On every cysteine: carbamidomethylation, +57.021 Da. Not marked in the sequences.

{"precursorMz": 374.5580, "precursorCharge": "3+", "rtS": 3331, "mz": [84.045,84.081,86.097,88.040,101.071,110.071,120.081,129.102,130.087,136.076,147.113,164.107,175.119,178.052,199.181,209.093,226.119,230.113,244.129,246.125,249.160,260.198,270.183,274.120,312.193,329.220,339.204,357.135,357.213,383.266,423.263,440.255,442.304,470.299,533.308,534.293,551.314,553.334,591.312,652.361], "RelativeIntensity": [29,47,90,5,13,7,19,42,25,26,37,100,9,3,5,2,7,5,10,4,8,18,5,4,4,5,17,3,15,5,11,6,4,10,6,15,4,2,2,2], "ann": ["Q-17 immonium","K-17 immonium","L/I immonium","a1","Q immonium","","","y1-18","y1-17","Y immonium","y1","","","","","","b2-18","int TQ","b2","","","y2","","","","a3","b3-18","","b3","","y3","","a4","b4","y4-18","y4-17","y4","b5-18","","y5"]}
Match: DKLLTQYLK - 99%
Modifications: none; Formula: C52H88N12O15; Calculated monoisotopic mass: 1120.6492 Da; Explained intensity: 70%; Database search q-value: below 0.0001; Observed mass: 1120.652 Da; Order not shown by the fragments: D1-K2

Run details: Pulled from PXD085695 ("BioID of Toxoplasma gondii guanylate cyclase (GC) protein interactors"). The sample was prepared from Toxoplasma gondii RH. enzyme=trypsin. What were the spectra measured on? Q Exactive.